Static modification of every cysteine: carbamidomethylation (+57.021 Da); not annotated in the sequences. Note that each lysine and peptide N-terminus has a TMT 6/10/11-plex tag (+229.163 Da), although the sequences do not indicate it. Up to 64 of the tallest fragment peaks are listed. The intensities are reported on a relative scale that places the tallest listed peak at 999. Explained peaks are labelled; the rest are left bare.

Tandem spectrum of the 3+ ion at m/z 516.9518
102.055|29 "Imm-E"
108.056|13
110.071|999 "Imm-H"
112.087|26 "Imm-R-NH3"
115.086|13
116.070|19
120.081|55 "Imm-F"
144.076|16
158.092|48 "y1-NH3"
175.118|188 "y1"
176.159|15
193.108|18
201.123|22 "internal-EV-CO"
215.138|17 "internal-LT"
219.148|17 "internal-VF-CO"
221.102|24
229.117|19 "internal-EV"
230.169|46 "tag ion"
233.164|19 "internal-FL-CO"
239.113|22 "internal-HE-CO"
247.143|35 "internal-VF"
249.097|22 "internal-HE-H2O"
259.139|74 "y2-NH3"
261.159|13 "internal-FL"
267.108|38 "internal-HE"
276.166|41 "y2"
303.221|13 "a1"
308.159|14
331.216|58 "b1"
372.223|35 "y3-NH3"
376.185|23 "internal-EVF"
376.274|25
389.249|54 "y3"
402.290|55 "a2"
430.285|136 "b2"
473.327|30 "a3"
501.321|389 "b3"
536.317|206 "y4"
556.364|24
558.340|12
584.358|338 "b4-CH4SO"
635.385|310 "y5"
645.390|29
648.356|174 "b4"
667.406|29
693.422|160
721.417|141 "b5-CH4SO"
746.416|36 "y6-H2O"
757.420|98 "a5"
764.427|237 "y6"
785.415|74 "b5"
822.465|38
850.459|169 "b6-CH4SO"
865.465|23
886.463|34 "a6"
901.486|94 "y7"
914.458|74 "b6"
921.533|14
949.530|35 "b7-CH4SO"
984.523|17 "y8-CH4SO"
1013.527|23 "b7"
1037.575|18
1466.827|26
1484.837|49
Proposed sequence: TVAM[+15.9949]HEVFLTR (99%)
Chemical formula: C66[13C]4H114N17[15N]O19S | Monoisotopic mass: 1547.8333 Da | Mass error: +0.2 ppm | Explained intensity: 89% | Bond coverage: 10 of 10 | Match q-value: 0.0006 | From protein: Sorting nexin (NEMVEDRAFT_v1g161158, A7RP73) | Location: 128-138 | Taxon: Nematostella vectensis | Observed mass: 1547.834 Da | Order not shown by the fragments: none

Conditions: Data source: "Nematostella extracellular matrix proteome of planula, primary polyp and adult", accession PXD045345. The sample was taken from Nematostella vectensis. Sample conditions: material: decellularized mesoglea (extracellular matrix). The peptides result from digestion with trypsin. Instrument of acquisition: Q Exactive.